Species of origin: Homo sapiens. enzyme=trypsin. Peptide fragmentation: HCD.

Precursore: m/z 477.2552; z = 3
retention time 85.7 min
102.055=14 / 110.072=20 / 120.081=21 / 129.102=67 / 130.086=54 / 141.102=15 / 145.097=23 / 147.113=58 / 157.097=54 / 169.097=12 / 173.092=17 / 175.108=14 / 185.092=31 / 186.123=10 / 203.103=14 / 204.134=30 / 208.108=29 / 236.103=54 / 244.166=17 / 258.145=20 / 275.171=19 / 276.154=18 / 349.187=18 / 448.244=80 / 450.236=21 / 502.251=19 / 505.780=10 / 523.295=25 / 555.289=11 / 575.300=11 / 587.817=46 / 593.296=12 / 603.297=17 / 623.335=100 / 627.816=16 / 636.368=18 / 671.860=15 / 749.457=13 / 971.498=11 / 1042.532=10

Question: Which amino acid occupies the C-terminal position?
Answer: K, lysine.

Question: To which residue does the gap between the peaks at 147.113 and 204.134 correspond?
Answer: The peaks are 57.021 apart, matching glycine (G) with residue mass 57.021.

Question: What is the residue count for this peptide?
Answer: It contains 13 residues.

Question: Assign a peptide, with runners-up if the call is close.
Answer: SPAEIERMQIAGK (confidence 99%)

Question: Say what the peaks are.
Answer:
ion	m/z
Imm-E	102.055
y1-H2O	129.102
y1-NH3	130.086
internal-PA-CO	141.102
y1	147.113
a2	157.097
internal-PA	169.097
b2	185.092
y2-H2O	186.123
y2	204.134
y3-NH3	258.145
y3	275.171
y12+++	448.244
y9++	523.295
y10++	587.817
y11++	623.335
y12++	671.860